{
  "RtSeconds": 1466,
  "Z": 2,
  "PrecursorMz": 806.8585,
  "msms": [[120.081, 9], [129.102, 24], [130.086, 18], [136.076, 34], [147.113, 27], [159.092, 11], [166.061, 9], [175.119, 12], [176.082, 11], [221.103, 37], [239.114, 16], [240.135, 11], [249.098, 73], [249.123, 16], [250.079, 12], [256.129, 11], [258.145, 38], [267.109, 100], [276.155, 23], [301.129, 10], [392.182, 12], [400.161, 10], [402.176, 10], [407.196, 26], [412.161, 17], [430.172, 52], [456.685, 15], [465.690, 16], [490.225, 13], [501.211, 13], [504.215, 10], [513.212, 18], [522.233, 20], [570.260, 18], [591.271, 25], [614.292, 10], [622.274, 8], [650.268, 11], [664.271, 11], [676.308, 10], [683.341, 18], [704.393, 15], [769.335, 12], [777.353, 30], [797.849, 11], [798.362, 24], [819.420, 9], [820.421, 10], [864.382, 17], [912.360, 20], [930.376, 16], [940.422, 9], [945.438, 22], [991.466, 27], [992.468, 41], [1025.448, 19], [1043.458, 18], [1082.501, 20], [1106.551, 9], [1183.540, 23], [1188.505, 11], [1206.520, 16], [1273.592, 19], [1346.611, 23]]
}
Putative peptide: EHYTHFDLYMEK
Confidence in the match: 99%
Modified residues: none | Calculated mass: 1611.7028 Da | Bond coverage: 10 of 11 | Precursor neutral mass: 1611.702 Da | Order not fixed by the main ion series: E1-H2
Fragment ions: 120.08 -> immonium F, 129.10 -> y1-H2O, 130.09 -> y1-NH3, 136.08 -> immonium Y, 147.11 -> y1, 239.11 -> a2, 249.10 -> b2-H2O, 258.15 -> y2-H2O, 267.11 -> b2, 276.16 -> y2, 301.13 -> internal HY, 392.18 -> internal DLY, 400.16 -> internal HFD, 402.18 -> a3, 407.20 -> y3, 412.16 -> b3-H2O, 430.17 -> b3, 456.69 -> b7-H2O++, 465.69 -> b7++, 501.21 -> internal THFD, 513.21 -> b4-H2O, 522.23 -> b8++, 570.26 -> y4, 650.27 -> b5-H2O, 683.34 -> y5, 797.85 -> precursor-H2O++, 798.36 -> y6, 912.36 -> b7-H2O, 930.38 -> b7, 945.44 -> y7, 1025.45 -> b8-H2O, 1043.46 -> b8, 1082.50 -> y8, 1183.54 -> y9, 1188.51 -> b9-H2O, 1206.52 -> b9, 1346.61 -> y10

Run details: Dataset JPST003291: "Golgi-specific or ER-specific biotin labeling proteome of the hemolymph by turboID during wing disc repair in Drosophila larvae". Species sampled: Drosophila melanogaster. The proteins had been digested by trypsin. Note that the data were acquired on Q Exactive with HCD fragmentation.